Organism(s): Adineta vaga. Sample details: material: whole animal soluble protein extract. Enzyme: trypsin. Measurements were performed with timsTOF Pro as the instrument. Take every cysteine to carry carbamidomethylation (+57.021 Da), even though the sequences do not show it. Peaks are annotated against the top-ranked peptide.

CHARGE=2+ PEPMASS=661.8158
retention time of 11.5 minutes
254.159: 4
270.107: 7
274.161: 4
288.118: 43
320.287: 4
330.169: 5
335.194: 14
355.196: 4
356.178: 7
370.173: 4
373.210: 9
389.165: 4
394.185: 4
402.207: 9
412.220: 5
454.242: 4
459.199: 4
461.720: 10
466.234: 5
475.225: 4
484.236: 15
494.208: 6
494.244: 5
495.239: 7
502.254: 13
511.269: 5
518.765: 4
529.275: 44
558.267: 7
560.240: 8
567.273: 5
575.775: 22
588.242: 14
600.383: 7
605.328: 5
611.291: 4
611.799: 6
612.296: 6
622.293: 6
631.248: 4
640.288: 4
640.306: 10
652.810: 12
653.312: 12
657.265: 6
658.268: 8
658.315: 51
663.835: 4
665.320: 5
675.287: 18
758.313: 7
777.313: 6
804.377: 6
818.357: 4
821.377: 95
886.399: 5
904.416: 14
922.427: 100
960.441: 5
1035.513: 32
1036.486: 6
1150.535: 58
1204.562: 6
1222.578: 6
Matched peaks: y8 (922.427); y7 (821.377); y10 (1150.535); y6 (658.315); y5 (529.275); b3 (288.118); y9 (1035.513); y10^2+ (575.775); b5-H2O (484.236); y8-H2O (904.416); b5 (502.254); parent-NH3^2+ (653.312); parent-H2O^2+ (652.810); y8^2+ (461.720); y6-H2O (640.306); b3-H2O (270.107); y11-NH3 (1204.562); y5-H2O (511.269); internal DLT (330.169); b6 (665.320); y4-H2O (454.242); y11^2+ (611.291)
Possible sequences:
1. TADLTYEGQNT(-18.01)K: 85%
Precursor error: +1.5 ppm
Cleavages seen: 7 of 11
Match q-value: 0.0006